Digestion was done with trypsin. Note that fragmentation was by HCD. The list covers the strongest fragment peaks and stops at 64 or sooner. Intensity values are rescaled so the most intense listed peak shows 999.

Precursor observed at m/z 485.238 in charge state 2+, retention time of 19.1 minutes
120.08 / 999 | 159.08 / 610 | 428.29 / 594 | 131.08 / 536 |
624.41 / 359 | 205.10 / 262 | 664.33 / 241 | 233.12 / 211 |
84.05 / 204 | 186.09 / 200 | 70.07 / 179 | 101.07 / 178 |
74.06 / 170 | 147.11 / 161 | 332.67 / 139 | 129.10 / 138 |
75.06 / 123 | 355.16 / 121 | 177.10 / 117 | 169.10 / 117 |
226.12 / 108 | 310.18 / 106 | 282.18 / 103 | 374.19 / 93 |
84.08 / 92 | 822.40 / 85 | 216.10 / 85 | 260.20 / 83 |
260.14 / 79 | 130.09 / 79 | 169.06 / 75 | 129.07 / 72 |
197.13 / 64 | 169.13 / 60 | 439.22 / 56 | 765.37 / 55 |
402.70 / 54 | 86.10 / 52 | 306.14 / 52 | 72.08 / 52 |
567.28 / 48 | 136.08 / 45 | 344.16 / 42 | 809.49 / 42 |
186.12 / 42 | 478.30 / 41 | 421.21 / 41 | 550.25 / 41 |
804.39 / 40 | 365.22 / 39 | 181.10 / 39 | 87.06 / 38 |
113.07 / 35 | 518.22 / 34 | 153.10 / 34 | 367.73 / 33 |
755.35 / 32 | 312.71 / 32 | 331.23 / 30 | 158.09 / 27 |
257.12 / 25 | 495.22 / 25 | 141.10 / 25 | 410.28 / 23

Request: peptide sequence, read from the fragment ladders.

Neutral precursor mass: 968.461 Da, from m/z 485.238 at charge 2+.

y-ion series, C-terminus onward, starting at 19.018 (water plus a proton):
y1 147.11: +128.09 = K
y2 310.18: +163.07 = Y
y3 439.22: +129.04 = E
y4 567.28: +128.06 = Q
y5 664.33: +97.05 = P
y6 765.37: +101.04 = T
y7 822.40: +57.03 = G
Interval from the last y ion to the full peptide (MH+): 147.07 = F

Take a proton (1.007) as the start and read the b series from the N-terminus:
b2 205.10: +204.09 = possibly F + G
b3 306.14: +101.04 = T

The matched peptide reads FGTPQEYK and has a calculated mass of 968.460 Da.

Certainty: 99%
Marked peaks: 147.11 is y1, 310.18 is y2, 439.22 is y3, 567.28 is y4, 664.33 is y5, 332.67 is y5^2, 765.37 is y6, 822.40 is y7, 205.10 is b2, 306.14 is b3, 129.10 is y1-H2O, 130.09 is y1-NH3, 421.21 is y3-H2O, 550.25 is y4-NH3, 374.19 is y6-H2O^2, 804.39 is y7-H2O, 402.70 is y7-H2O^2, 177.10 is a2, 355.16 is internal PQE, 518.22 is internal PQEY, 70.07 is imm(P), 74.06 is imm(T), 84.05 is imm(E-H2O), 84.08 is imm(K-NH3), 101.07 is imm(Q), 120.08 is imm(F), 136.08 is imm(Y)
Likely co-fragmented peptide: SAGQPVPALK [z=2] - 159.08 is b2, 216.10 is b3, 260.20 is y2, 331.23 is y3, 344.16 is b4, 428.29 is y4, 624.41 is y6, 809.49 is y8